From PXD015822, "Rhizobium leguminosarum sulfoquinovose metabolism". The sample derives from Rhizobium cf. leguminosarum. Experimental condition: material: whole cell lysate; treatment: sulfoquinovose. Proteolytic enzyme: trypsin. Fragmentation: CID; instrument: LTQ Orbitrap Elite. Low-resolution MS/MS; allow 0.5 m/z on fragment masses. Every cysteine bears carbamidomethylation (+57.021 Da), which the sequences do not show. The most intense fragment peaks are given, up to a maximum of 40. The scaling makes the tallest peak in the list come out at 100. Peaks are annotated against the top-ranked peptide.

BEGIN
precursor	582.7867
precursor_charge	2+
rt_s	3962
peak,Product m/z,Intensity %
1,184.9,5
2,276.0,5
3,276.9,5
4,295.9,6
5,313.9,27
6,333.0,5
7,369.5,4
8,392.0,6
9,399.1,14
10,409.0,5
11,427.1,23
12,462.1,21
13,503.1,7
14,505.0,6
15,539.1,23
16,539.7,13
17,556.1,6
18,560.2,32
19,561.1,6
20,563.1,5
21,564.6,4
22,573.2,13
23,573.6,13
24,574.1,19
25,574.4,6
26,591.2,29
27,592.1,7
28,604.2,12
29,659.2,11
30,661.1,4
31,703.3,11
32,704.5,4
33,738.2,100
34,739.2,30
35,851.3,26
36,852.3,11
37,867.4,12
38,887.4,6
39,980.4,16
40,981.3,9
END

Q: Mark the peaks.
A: {"276.0": "y2", "462.1": "y3", "591.2": "y4", "738.2": "y5", "369.5": "y5(2+)", "851.3": "y6", "980.4": "y7", "539.1": "y8(2+)", "184.9": "b2", "313.9": "b3", "427.1": "b4", "703.3": "b6", "573.2": "y4-H2O", "409.0": "b4-H2O", "556.1": "b5-H2O", "399.1": "a4", "573.6": "p-H2O(2+)", "592.1": "y4 iso1", "739.2": "y5 iso1", "852.3": "y6 iso1", "981.3": "y7 iso1"}

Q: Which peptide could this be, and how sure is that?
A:
#1 SPEIFEWTR (prob. 99%)

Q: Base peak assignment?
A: It is y5 at m/z 738.2: the last 5 residues (FEWTR), charge 1+.